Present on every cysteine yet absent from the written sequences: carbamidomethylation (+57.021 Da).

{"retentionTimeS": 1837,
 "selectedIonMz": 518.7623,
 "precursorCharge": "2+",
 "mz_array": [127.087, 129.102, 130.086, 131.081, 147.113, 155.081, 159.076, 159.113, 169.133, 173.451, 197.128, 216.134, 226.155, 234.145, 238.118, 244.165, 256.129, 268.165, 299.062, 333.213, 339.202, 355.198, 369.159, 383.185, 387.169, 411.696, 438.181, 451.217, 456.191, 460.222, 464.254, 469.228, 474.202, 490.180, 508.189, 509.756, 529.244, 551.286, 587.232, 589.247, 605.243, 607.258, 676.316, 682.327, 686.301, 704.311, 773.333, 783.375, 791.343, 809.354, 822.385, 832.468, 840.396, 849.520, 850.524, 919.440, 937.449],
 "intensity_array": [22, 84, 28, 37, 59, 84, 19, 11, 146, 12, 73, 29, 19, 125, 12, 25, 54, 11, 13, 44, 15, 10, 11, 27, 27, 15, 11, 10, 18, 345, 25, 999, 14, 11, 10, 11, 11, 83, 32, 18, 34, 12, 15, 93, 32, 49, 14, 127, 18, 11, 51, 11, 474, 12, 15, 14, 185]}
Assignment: VPGTMSMVSK
Posterior probability: 99%
Other contenders: nothing close
Intensity explained: 92% | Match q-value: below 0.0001 | Source protein: NosL family protein (SMUL_3232, A0AA86ARI7) | Taxon: Sulfurospirillum multivorans | Observed mass: 1035.510 Da | Residues whose order the peaks leave open: none
Identified fragments:
int PG-28: 127.087
y1-18: 129.102
y1-17: 130.086
int GT-28: 131.081
y1: 147.113
int PG: 155.081
int GT: 159.076
a2: 169.133
b2: 197.128
y2-18: 216.134
a3: 226.155
y2: 234.145
int PGT-18: 238.118
int PGT: 256.129
y3: 333.213
b4: 355.198
y7-18^2: 383.185
int PGTM: 387.169
y8-18^2: 411.696
y9-18^2: 460.222
y4: 464.254
y9^2: 469.228
int PGTMS: 474.202
prec-18^2: 509.756
y5: 551.286
int PGTMSM: 605.243
a7: 676.316
y6: 682.327
b7-18: 686.301
b7: 704.311
y7: 783.375
y8-18: 822.385
y8: 840.396
y9-18: 919.440
y9: 937.449

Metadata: Species listed for the study: Sulfurospirillum multivorans and Sulfurospirillum cavolei NBRC 109482. The sample: material: cells; extract: crude extract, short SDS gel cleanup. The protease here was trypsin. Which instrument and fragmentation? Orbitrap Fusion and HCD.